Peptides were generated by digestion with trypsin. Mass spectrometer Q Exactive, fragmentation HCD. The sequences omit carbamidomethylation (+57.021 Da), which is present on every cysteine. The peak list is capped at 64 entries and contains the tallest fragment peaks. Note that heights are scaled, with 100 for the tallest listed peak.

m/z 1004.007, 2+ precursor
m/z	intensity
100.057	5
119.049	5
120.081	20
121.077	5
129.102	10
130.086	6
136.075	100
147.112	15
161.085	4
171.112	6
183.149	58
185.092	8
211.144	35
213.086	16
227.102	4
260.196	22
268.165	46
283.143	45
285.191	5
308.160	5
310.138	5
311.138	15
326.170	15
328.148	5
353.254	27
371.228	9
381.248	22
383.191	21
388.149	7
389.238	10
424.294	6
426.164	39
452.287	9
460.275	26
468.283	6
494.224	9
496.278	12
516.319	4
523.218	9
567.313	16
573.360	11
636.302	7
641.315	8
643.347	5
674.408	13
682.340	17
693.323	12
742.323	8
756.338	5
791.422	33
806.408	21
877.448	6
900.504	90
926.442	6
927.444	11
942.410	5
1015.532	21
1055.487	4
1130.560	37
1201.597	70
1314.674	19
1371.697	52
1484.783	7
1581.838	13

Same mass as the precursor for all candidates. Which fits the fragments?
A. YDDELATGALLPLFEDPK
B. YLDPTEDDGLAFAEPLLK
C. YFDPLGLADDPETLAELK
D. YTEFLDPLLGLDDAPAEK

C. Count of matched b and y ions: 1 for A, 2 for B, 22 for C and 1 for D.

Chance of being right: 99%
Peak annotations:
ion	m/z
immonium F	120.081
y1-H2O	129.102
y1-NH3	130.086
immonium Y	136.075
y1	147.112
LG internal	171.112
PL-CO internal	183.149
DP-CO internal	185.092
PL internal	211.144
DP internal	213.086
PE internal	227.102
y2	260.196
PLG internal	268.165
a2	283.143
PET-H2O internal	310.138
b2	311.138
DPL internal	326.170
PET internal	328.148
y3-H2O	371.228
PLGL internal	381.248
DPLG internal	383.191
y3	389.238
b3	426.164
PLGLA internal	452.287
y4	460.275
b4	523.218
PLGLAD internal	567.313
y5	573.360
b5	636.302
PETLAE internal	641.315
y6	674.408
b6	693.323
y15^2	791.422
b7	806.408
b8	877.448
y8	900.504
y9	1015.532
y10	1130.560
y11	1201.597
y12	1314.674
y13	1371.697
y14	1484.783
y15	1581.838